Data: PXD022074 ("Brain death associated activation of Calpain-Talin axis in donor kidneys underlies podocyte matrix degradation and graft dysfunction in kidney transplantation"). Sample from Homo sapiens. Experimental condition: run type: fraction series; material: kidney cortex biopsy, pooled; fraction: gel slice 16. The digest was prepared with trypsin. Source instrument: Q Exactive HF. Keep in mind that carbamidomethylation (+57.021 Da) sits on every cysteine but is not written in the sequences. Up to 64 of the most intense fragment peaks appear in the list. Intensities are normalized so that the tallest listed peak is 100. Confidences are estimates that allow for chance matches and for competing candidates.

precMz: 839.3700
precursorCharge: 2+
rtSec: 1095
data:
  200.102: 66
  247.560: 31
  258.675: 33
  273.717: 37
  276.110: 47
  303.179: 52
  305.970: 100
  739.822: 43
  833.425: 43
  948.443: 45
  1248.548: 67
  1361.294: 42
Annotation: 1248.548 y11, 200.102 b2, 303.179 y2, 948.443 y8, 833.425 y7, 739.822 y13^2
Likeliest peptide: AQTEGNEDSEGKEQR (strong)
Modified residues: none; Theoretical neutral mass: 1676.7238 Da; Mass error: +1.0 ppm; Share of listed intensity explained: 52%; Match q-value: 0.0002; Taxon: Homo sapiens; Precursor neutral mass: 1676.725 Da; Order not fixed by the main ion series: A1-Q2, T3-E4, G5-E7, S9-E13, Q14-R15